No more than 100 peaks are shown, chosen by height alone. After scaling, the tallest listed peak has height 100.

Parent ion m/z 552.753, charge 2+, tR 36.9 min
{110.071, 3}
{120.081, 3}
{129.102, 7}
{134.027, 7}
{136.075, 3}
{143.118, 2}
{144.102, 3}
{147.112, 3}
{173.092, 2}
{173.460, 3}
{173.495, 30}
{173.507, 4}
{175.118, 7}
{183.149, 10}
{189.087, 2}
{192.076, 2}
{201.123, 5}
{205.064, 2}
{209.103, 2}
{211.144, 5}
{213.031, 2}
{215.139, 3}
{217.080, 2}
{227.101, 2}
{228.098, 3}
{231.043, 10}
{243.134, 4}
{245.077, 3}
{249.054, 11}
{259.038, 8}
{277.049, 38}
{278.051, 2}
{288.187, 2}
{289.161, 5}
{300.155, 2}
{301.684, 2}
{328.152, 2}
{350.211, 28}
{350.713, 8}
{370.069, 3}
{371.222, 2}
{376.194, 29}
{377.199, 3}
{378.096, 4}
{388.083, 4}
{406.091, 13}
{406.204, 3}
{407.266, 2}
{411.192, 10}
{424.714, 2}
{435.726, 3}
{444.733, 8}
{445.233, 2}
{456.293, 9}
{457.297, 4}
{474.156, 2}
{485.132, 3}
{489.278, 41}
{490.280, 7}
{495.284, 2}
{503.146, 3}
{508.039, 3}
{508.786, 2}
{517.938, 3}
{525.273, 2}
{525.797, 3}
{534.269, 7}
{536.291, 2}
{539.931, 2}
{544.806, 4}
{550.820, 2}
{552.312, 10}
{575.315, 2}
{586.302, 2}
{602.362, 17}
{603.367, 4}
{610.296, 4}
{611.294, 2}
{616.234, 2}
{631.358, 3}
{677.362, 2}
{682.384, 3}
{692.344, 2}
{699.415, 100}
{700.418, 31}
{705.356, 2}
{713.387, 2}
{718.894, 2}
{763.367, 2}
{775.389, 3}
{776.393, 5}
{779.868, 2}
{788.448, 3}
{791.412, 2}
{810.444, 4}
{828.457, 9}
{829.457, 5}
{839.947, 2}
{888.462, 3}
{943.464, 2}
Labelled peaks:
- 134.027: a1
- 175.118: y1
- 183.149: internal PI-CO
- 201.123: internal LS
- 211.144: internal PI
- 217.080: internal DE-CO
- 227.101: internal EP
- 245.077: internal DE
- 249.054: a2
- 259.038: b2-H2O
- 277.049: b2
- 278.051: b2+i
- 289.161: y2
- 301.684: y5^2
- 350.211: y6^2
- 350.713: y6^2+i
- 376.194: y3
- 377.199: y3+i
- 378.096: a3
- 388.083: b3-H2O
- 406.091: b3
- 485.132: b4-H2O
- 489.278: y4
- 490.280: y4+i
- 503.146: b4
- 602.362: y5
- 603.367: y5+i
- 616.234: b5
- 682.384: y6-NH3
- 699.415: y6
- 700.418: y6+i
- 810.444: y7-H2O
- 828.457: y7
- 829.457: y7+i
Plausible peptides:
* C[+58.0055]DEPILSNR: 99%
Mods: carboxymethylation on C1
Share of listed intensity explained: 64%
Cleavages seen: 7 of 8
Taxon: Sus scrofa
Neutral mass: 1103.491 Da
Stretches of unproven order: C1-D2

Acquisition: Species of origin: Sus scrofa. Proteins were proteolysed with trypsin. The instrument in this experiment was Orbitrap Fusion.